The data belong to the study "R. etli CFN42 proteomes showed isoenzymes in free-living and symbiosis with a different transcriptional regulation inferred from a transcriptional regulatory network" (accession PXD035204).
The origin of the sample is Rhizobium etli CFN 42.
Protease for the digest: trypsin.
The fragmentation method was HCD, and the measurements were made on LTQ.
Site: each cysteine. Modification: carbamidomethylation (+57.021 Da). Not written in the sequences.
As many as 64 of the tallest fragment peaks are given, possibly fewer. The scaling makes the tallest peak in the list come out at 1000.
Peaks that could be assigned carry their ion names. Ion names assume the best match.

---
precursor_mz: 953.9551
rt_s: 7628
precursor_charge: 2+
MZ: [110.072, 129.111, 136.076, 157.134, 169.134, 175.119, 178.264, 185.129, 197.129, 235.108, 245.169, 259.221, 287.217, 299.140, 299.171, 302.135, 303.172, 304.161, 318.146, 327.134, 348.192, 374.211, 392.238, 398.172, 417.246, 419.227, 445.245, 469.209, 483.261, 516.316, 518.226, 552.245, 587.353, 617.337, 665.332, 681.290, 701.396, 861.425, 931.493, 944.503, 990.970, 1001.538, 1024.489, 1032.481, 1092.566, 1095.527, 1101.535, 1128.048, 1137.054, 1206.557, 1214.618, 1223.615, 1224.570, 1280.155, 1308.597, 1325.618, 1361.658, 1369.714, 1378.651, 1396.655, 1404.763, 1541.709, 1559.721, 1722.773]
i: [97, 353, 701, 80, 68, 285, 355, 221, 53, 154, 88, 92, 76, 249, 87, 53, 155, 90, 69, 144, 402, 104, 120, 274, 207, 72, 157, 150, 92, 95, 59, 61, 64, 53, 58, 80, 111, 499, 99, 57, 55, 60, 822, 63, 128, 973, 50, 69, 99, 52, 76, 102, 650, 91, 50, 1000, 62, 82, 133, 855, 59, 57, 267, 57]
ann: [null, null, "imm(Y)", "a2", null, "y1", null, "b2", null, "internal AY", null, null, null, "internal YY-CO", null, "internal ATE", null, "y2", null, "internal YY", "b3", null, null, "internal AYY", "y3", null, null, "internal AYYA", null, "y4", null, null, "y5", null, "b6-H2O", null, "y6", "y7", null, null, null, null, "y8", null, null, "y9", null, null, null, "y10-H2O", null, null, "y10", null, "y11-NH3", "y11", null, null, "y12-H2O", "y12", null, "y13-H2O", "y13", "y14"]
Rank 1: IAYYATEAYCNAVLER
How sure: confident, 99%
Not ruled out: none
Elemental formula: C85H127N21O27S | Calculated monoisotopic mass: 1905.8931 Da | Bond coverage: 14 of 15 | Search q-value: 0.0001 | Residues the ladder does not order: I1-A2